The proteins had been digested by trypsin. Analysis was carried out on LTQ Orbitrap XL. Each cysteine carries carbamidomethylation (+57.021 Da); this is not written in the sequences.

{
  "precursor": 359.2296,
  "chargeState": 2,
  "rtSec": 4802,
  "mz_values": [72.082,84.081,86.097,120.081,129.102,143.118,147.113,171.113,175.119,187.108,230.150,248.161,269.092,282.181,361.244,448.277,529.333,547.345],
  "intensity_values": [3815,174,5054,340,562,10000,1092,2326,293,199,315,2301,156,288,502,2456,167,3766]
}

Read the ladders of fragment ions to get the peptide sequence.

The precursor ion (m/z 359.2296, charge 2+) has a neutral mass of 716.445 Da.

y ladder, starting at 19.018 for water plus a proton, read from the C-terminus:
y1 147.113: +128.095 = K
y2 248.161: +101.048 = T
y3 361.244: +113.083 = L/I
y4 448.277: +87.033 = S
y5 547.345: +99.068 = V
Intact peptide (MH+) less the final y ion: 170.11 = possibly A + V, or G + L/I

Combined: [170.11]VSLTK. These steps give only the mass of each gap. L is written for L/I.

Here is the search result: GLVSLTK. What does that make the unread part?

170.11 Da is GL, whose residues add up to 170.106.
Total: 716.443 Da calculated, 716.445 Da from the precursor.

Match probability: 99%
Fragment assignments:
a2: 143.118
imm(L/I): 86.097
imm(V): 72.082
y5: 547.345
y4: 448.277
b2: 171.113
y2: 248.161
y1: 147.113
y1-H2O: 129.102
y3: 361.244
y2-H2O: 230.150
int(VS): 187.108
imm(K-NH3): 84.081
y5-H2O: 529.333